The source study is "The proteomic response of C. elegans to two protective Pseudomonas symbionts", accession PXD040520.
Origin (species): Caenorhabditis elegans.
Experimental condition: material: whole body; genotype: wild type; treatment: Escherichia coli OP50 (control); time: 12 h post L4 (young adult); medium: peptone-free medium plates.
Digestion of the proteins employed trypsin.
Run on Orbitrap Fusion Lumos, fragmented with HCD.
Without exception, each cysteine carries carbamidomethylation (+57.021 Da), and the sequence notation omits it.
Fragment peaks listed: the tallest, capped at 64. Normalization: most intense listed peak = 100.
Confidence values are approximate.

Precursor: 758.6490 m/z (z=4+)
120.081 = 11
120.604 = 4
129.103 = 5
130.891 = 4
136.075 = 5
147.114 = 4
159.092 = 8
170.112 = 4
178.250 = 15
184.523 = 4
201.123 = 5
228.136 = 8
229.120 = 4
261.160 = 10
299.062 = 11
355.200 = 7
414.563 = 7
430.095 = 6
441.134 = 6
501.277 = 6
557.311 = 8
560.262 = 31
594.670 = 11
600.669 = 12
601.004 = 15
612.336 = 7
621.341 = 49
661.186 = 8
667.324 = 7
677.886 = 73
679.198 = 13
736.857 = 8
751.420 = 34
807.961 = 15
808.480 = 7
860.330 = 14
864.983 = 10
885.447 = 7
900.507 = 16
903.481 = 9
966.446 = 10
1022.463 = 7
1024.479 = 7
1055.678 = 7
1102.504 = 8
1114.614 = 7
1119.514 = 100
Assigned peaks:
147.114	y1 +K
1022.463	y9
1119.514	y10 +P
560.262	y10^2
903.481	b8
557.311	b10^2 +PL
621.341	b11^2 +Q
414.563	b11^3
677.886	b12^2 +L
751.420	b13^2 +F
501.277	b13^3
807.961	b14^2 +I
864.983	b15^2 +N
900.507	b16^2 +A
600.669	b16^3
129.103	y1-H2O
612.336	b11-H2O^2
201.123	int(DL-CO)
228.136	int(IN)
229.120	int(DL)
261.160	int(LF)
120.081	immonium F
601.004	b16^3+i
Hits: {"EHGVRPINPLQLFINALPGTCNNTDLK": "90%"}
Modifications: only the fixed ones | Formula: C133H215N39O40S | Calculated mass: 3030.5709 Da | Precursor error: -1.3 ppm | Backbone bonds with an ion: 11 of 26 | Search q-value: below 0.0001 | Source protein: Nucleolin homolog 1 (nucl-1, O45181) | Residues: 629-655